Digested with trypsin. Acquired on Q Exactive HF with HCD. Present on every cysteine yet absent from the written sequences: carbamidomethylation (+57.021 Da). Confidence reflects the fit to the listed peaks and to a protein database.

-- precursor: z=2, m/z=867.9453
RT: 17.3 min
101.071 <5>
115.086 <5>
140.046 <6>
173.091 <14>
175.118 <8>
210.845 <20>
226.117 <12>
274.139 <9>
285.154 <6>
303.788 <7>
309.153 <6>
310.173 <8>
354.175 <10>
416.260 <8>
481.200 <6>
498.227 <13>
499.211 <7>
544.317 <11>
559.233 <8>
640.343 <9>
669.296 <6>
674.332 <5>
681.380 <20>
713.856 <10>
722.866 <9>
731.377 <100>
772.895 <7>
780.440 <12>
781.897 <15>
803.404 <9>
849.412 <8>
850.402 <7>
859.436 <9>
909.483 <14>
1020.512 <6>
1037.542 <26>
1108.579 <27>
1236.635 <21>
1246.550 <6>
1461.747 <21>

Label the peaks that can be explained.
mz,ion
175.118,y1
416.260,y3
544.317,y4
681.380,y5
780.440,y6
909.483,y7
1037.542,y8
1108.579,y9
1236.635,y10
1461.747,y12
731.377,y12²⁺
781.897,y13²⁺
173.091,b2
274.139,b3
1020.512,y8-NH3
674.332,y11-NH3²⁺
722.866,y12-NH3²⁺
772.895,y13-H2O²⁺
859.436,prec-NH3²⁺
226.117,internal PQ
354.175,internal PQQ
101.071,Q immonium

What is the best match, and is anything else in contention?
TATPQQAQEVHQQLR
Confidence: almost certain
Close rivals: nothing close

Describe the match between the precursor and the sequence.
That is an error of -2.8 ppm, since the calculated m/z is 867.9477.

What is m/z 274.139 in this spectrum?
The signal at m/z 274.139 corresponds to b3, namely the first 3 residues (TAT), charge 1+.

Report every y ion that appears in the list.
y1, y3, y4, y5, y6, y7, y8, y9, y10, y12 and y13.